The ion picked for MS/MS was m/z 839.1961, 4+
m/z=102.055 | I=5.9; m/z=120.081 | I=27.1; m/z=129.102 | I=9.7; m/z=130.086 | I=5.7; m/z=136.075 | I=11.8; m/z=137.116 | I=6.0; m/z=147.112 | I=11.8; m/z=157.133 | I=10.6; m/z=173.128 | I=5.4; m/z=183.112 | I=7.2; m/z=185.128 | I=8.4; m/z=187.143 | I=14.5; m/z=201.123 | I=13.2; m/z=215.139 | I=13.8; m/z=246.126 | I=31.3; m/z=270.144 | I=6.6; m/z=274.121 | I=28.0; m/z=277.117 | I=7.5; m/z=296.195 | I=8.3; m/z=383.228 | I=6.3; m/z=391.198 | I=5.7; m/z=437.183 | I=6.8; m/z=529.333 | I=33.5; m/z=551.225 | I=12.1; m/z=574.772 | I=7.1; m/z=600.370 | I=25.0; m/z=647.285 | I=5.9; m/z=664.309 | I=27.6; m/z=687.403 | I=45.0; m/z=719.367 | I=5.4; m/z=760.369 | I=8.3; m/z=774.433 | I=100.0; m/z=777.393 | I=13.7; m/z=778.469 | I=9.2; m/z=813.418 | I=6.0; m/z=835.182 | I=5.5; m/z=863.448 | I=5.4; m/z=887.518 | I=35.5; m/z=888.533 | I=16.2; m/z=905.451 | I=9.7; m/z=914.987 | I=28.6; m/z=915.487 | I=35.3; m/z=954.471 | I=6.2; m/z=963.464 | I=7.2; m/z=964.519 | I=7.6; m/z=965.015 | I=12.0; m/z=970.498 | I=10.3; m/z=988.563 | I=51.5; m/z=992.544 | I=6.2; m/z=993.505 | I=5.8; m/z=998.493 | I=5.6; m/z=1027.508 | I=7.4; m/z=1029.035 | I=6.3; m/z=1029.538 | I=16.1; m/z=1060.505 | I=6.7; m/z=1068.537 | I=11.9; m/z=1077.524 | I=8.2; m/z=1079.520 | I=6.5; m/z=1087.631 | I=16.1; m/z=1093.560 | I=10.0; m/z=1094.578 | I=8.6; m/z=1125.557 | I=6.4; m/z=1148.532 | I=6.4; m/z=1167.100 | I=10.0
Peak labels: y1 (147.112); y5 (529.333); y6 (600.370); y7 (687.403); y8 (774.433); y9 (887.518); y10 (988.563); y11 (1087.631); b2 (274.121); b3 (437.183); b4 (551.225); b5 (664.309); b6 (777.393); b7 (905.451); b9 (1079.520); b18^2 (998.493); b20^2 (1077.524); y1-H2O (129.102); y1-NH3 (130.086); b5-NH3 (647.285); b6-NH3 (760.369); b10-H2O (1148.532); b17-NH3^2 (954.471); b21-NH3^2 (1125.557); a2 (246.126); int. AI-CO (157.133); int. VT-CO (173.128); int. VT-H2O (183.112); int. AI (185.128); int. TL-CO (187.143); int. VT (201.123); int. TL (215.139); int. APT (270.144); int. PTAI (383.228); int. IYN (391.198); imm. E (102.055); imm. Y (136.075)
ID: C[Carbamidomethyl]IYNLLQSSSPAVKYEAAGTLVTLSSAPTAIK - 99%
PTMs: carbamidomethylation on C1
Chemical formula: C149H245N37O48S
Calculated mass: 3352.7588 Da
Share of listed intensity explained: 68%
Backbone bonds with an ion: 17 of 31
From protein: Coatomer subunit beta (COPB1, P53618)
Location: 248-279
Taxon: Homo sapiens
Neutral mass: 3352.755 Da

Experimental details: Species of origin: Homo sapiens. Conditions of this sample: extract: whole proteome; method: triplex SILAC (light/medium/heavy), basic reversed-phase fractionation, Q Exactive; silac mix: light lenalidomide 1 uM, medium lenalidomide 10 uM, heavy DMSO; fraction: 06. For digestion, trypsin was used. Peptides were fragmented with HCD.